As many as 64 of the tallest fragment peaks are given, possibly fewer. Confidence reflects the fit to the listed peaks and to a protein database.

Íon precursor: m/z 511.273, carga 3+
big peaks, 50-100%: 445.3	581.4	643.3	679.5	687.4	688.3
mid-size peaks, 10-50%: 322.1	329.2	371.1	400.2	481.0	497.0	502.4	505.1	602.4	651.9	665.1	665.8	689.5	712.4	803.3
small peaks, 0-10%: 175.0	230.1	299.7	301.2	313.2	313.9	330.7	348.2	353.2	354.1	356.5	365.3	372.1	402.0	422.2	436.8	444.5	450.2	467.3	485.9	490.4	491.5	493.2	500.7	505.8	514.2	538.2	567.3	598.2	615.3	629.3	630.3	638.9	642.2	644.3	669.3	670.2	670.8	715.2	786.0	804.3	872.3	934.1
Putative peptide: [TMT6plex]-VANEC[Carbamidomethyl]MARPVR [very strong, 99%]
Chemical formula: C60[13C]4H111N20[15N]O18S2
Calculated mass: 1530.7962 Da
Interpreted peaks: 445.3 -> y7^2; 679.5 -> b10^2; 581.4 -> b8^2; 643.3 -> b4; 602.4 -> y10^2; 371.1 -> y3; 803.3 -> b5; 505.1 -> parent-18^3; 400.2 -> b2; 329.2 -> b1; 322.1 -> b4^2; 615.3 -> a4; 644.3 -> b4+i; 175.0 -> y1; 354.1 -> y3-17; 365.3 -> y6^2; 804.3 -> b5+i; 301.2 -> a1; 514.2 -> b3; 372.1 -> y3+i; 299.7 -> y5^2; 353.2 -> y3-18; 598.2 -> y5

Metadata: The sample was taken from Saccharomyces cerevisiae. Recorded for this sample: run type: fraction series; method: TMT 2-plex, multinotch SPS-MS3, Orbitrap Fusion; fraction: fraction 14. Expect fragment mass errors of up to 0.5 m/z.